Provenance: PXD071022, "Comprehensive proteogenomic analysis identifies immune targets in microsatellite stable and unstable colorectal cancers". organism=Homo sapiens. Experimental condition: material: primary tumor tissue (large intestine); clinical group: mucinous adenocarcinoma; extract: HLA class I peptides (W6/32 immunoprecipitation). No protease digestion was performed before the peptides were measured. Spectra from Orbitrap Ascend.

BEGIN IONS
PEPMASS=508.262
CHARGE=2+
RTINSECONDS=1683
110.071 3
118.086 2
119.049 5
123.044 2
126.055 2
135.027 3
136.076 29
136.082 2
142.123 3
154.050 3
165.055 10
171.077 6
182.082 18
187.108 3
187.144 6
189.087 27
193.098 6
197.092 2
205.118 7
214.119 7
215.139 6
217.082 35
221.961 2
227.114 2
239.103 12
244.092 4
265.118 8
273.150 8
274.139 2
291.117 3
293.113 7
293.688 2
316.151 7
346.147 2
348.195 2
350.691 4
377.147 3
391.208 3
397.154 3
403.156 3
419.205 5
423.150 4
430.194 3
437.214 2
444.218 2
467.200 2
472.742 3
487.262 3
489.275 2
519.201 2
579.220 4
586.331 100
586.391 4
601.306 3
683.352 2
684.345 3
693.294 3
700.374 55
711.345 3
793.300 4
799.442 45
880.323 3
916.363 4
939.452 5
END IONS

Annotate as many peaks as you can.
118.086 y(1) +V | 489.275 y(4) +NTR | 586.331 y(5) +P | 700.374 y(6) +N | 350.691 y(6)^2 | 799.442 y(7) +V | 217.082 b(2) +SE | 316.151 b(3) +V | 430.194 b(4) +N | 683.352 y(6)-NH3 | 189.087 a(2) | 214.119 VN internal

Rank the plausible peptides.
1. SEVNPNTRV: high, 99%

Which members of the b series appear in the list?
b2, b3 and b4.